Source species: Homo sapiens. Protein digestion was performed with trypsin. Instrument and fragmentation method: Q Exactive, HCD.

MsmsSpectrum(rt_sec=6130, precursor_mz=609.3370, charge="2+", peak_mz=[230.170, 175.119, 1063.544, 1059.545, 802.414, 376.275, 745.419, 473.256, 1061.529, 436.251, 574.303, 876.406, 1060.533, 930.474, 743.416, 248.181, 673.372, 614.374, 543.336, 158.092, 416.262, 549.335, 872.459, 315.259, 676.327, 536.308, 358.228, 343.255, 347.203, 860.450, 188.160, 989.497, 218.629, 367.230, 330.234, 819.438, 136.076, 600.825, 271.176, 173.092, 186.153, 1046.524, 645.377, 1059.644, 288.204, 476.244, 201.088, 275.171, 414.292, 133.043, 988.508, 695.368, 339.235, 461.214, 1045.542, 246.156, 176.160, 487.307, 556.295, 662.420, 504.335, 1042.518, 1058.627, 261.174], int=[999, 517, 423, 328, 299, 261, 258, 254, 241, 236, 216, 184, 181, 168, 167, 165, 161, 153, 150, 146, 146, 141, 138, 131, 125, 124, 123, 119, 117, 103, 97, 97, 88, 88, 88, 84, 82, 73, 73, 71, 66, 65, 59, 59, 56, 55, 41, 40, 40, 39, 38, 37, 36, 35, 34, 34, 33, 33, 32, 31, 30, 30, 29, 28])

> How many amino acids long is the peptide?
Peptide length = 8 residues.

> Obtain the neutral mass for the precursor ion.
1216.659 Da; that is (m/z − 1.00728) times 2.

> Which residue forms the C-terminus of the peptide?
R, arginine.

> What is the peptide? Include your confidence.
[TMT6plex]-QDTVEQLR
ID confidence: 99%

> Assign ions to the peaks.
158.092 y1-NH3, 175.119 y1, 230.170 cleaved tag, 271.176 y2-NH3, 288.204 y2, 330.234 a1, 358.228 b1, 416.262 y3, 473.256 b2, 556.295 b3-H2O, 574.303 b3, 600.825 prec-NH3(2+), 645.377 a4, 673.372 b4, 745.419 y6, 802.414 b5, 860.450 y7, 930.474 b6